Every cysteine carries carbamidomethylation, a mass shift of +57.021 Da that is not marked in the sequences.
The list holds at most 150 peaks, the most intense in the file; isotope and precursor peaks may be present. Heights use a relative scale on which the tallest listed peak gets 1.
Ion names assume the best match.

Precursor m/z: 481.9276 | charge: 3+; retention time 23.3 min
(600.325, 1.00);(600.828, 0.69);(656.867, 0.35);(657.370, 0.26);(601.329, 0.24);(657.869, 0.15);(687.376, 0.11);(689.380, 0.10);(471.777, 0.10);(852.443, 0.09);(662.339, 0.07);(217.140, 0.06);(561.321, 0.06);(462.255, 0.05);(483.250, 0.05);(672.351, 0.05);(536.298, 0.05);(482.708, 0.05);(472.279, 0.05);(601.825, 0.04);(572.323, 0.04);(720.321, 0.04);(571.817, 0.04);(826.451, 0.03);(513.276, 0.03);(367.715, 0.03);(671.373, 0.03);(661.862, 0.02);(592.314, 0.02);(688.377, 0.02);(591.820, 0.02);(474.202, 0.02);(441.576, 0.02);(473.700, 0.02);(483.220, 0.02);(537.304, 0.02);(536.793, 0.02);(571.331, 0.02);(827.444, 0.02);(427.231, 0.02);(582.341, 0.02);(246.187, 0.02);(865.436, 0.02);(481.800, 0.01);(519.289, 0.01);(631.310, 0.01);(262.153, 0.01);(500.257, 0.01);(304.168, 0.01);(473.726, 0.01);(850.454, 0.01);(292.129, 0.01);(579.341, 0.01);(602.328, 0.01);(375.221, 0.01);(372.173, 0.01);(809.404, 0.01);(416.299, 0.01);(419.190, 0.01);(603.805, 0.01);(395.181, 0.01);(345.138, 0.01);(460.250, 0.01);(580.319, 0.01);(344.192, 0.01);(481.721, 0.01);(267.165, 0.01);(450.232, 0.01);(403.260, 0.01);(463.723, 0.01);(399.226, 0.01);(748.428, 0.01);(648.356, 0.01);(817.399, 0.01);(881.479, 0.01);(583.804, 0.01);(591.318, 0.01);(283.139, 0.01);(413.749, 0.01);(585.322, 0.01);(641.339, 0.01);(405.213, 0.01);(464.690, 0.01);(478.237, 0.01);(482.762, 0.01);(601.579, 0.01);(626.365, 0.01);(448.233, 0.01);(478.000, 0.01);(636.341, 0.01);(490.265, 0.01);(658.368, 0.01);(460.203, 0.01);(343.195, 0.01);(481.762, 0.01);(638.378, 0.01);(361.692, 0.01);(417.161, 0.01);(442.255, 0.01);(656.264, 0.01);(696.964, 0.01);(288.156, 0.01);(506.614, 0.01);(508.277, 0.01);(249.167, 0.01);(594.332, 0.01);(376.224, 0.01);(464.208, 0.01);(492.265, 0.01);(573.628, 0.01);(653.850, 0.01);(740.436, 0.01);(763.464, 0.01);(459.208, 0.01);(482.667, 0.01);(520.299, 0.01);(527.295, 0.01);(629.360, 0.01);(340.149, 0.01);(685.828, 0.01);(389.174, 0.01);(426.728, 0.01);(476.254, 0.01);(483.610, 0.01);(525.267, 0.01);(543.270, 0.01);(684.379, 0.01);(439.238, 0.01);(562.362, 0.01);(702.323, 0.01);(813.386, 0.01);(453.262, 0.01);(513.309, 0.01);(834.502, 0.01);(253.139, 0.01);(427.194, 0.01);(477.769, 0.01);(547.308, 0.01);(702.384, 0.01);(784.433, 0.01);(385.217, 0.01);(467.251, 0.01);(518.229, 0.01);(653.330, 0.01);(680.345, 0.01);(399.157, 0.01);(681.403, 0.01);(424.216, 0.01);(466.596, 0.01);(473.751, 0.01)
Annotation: a2 (217.140), y2 (262.153), y7(2+) (344.192), int EVR (385.217), y4-NH3 (389.174), y9(2+) (471.777), y9(2+) 13C (472.279), precursor-NH3(3+) (476.254), y5 (519.289), y10-H2O(2+) (527.295), y10(2+) (536.298), y11(2+) (571.817), y6-H2O (572.323), y12-H2O(2+) (591.318), b12(2+) (591.820), y12(2+) (600.325), y12(2+) 13C (600.828), y12(2+) 13C2 (601.329), y12(2+) 13C3 (601.825), y13-NH3(2+) (648.356), y13(2+) (656.867), y13(2+) 13C (657.370), y13(2+) 13C2 (657.869), y13(2+) 13C3 (658.368), y7 (687.376), y7 13C (688.377), y8-NH3 (826.451)
Shortlist:
1. MLGAEVRPALSGSR [99%]
PTMs: none
Formula: C60H106N20O19S
Calculated monoisotopic mass: 1442.7664 Da
Precursor error: -3.7 ppm
Bond coverage: 8 of 13
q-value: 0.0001
Neutral mass: 1442.761 Da
Residues whose order the peaks leave open: V6-R7, P8-A9, L10-G12, S13-R14

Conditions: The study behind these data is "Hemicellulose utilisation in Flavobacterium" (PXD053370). The sample was sourced from Flavobacterium sp. F52. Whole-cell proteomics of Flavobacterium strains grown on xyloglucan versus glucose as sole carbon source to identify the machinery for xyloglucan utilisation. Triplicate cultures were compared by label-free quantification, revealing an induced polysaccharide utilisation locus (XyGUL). Sample details: material: whole cells; medium: minimal A medium with glucose. The enzyme used for digestion was trypsin. The mass spectrometer was Orbitrap Fusion.